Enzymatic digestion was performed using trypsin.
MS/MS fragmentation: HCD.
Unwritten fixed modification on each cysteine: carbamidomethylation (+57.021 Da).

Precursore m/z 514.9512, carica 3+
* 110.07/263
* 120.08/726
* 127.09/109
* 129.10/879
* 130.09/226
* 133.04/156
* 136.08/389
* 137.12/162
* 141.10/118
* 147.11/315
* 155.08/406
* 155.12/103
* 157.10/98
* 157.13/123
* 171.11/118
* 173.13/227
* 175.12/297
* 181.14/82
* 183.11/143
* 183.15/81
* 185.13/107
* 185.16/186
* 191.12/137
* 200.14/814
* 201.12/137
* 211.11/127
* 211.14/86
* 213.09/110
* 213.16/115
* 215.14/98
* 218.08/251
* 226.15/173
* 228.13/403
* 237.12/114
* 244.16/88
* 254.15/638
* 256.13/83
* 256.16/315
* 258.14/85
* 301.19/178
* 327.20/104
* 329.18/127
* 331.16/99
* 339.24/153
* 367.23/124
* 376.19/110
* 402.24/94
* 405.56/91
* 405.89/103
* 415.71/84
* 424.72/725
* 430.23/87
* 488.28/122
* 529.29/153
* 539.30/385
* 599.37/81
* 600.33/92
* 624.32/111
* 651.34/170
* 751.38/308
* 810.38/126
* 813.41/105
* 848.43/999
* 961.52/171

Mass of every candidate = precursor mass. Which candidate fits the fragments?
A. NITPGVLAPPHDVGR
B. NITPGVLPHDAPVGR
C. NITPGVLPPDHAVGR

Option C: NITPGVLPPDHAVGR. b and y ions with a match: 6 for A, 8 for B and 10 for C.

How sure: high
Peak labels: y1 = 175.12; y4 = 402.24; y5 = 539.30; y7 = 751.38; y7²⁺ = 376.19; y8 = 848.43; y8²⁺ = 424.72; y9 = 961.52; y12³⁺ = 405.56; b2 = 228.13; b3 = 329.18; y8-H2O²⁺ = 415.71; b2-NH3 = 211.11; a2 = 200.14; a3 = 301.19; int PGV = 254.15; int TPG = 256.13; int PGVL = 367.23; imm. H = 110.07; y12³⁺+i = 405.89